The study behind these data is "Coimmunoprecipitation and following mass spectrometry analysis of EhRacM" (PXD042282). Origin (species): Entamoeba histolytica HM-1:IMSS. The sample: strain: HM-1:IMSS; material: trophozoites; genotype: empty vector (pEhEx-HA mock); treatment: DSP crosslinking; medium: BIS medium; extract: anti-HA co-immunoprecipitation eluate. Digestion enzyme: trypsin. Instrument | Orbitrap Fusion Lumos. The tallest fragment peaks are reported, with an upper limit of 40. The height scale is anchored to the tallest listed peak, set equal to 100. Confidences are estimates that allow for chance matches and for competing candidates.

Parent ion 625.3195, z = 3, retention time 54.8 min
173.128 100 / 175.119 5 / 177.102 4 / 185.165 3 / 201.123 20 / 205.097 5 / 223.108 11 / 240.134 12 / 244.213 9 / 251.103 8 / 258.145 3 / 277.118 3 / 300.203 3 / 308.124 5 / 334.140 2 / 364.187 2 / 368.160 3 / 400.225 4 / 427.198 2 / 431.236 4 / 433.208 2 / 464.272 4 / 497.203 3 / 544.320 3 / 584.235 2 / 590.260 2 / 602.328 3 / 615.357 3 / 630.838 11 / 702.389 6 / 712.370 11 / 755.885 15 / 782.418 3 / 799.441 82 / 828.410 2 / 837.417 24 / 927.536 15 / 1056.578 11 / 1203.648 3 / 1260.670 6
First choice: SIYSYGFEKPSAIQQR
Estimated confidence: firm
Modified residues: none; Theoretical neutral mass: 1872.9370 Da; Error: -0.2 ppm; Share of listed intensity explained: 95%; Bonds covered: 13 of 15; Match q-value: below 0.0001; Organism: Entamoeba histolytica; Neutral mass: 1872.937 Da; Order not fixed by the main ion series: S1-I2
Fragment assignments:
173.128 100 (a2) / 175.119 5 (y1) / 177.102 4 (internal GF-CO) / 185.165 3 (unknown) / 201.123 20 (b2) / 205.097 5 (internal GF) / 223.108 11 (internal YS-CO) / 240.134 12 (internal EK-H2O) / 244.213 9 (unknown) / 251.103 8 (internal YS) / 258.145 3 (internal EK) / 277.118 3 (internal FE) / 300.203 3 (unknown) / 308.124 5 (internal SYG) / 334.140 2 (internal GFE) / 364.187 2 (b3) / 368.160 3 (internal YGF) / 400.225 4 (y7++) / 427.198 2 (unknown) / 431.236 4 (y3) / 433.208 2 (b4-H2O) / 464.272 4 (y8++) / 497.203 3 (internal YGFE) / 544.320 3 (y4) / 584.235 2 (unknown) / 590.260 2 (unknown) / 602.328 3 (y10++) / 615.357 3 (y5) / 630.838 11 (y11++) / 702.389 6 (y6) / 712.370 11 (y12++) / 755.885 15 (y13++) / 782.418 3 (y7-NH3) / 799.441 82 (y7) / 828.410 2 (y14-H2O++) / 837.417 24 (y14++) / 927.536 15 (y8) / 1056.578 11 (y9) / 1203.648 3 (y10) / 1260.670 6 (y11)